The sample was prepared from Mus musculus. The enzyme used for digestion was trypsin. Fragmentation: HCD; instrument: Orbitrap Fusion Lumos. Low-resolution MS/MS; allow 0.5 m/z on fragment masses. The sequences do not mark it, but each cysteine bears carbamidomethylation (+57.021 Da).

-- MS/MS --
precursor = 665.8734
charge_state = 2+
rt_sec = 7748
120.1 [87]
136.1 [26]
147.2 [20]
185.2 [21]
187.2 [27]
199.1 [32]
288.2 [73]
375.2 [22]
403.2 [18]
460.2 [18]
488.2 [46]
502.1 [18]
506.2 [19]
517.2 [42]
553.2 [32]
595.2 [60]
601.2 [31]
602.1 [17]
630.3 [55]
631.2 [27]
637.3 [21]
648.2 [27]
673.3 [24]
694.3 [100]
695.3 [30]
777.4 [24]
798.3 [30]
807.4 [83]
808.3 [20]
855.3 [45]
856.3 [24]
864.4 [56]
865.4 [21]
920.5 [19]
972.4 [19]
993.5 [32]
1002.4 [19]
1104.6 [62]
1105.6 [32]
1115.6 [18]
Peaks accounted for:
694.3  y6
807.4  y7 +L
920.5  y8 +L
1104.6  y10 +PS
553.2  y10^2
601.2  y11^2 +P
506.2  b5-H2O
199.1  a2
637.3  y5 or b6
136.1  immonium Y
695.3  y6 iso1
808.3  y7 iso1
1105.6  y10 iso1
Rank 1: EPPSLLGYLSVR
Assignment confidence: 0.99
Monoisotopic mass: 1329.7293 Da
Explained intensity: 36%
Observed mass: 1329.732 Da
Stretches of unproven order: P3-S4, G7-R12